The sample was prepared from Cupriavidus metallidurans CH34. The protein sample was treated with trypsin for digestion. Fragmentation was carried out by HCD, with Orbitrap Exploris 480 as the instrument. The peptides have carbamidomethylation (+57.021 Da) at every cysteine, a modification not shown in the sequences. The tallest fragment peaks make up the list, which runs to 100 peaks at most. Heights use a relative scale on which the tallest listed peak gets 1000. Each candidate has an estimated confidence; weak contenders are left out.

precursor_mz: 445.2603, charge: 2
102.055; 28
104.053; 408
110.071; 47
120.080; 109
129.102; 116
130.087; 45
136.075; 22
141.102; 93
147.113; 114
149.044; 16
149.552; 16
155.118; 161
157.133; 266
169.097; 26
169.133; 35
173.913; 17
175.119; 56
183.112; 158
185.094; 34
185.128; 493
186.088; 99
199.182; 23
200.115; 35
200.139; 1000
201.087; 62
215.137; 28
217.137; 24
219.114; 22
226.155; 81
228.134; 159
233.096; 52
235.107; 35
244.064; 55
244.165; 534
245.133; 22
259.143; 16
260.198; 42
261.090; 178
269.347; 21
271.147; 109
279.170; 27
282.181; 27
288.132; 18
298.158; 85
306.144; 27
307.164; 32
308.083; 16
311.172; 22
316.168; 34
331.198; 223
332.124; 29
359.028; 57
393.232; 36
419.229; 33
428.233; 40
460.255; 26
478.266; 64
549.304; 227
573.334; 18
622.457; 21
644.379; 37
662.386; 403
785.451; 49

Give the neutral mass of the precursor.
Result 888.506 Da; calc: (m/z − 1.00728) × 2.

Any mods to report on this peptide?
No modifications to list.

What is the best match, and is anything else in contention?
NILAFSPK 99%

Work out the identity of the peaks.
mz,ion
120.080,F immonium
129.102,y1-H2O
130.087,y1-NH3
147.113,y1
157.133,int. LA-CO
185.094,int. SP
185.128,int. LA
200.139,a2
219.114,int. AF
226.155,y2-H2O
228.134,b2
235.107,int. FS
244.165,y2
288.132,int. AFS-H2O
306.144,int. AFS
331.198,y3
419.229,int. LAFS
460.255,y4-H2O
478.266,y4
549.304,y5
644.379,y6-H2O
662.386,y6

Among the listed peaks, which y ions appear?
y1, y2, y3, y4, y5 and y6.

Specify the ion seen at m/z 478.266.
mz=478.266; ion=y4; description=the last 4 residues (FSPK), charge 1+

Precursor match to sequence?
m/z calculated: 445.2607. Resulting error: -1.0 ppm.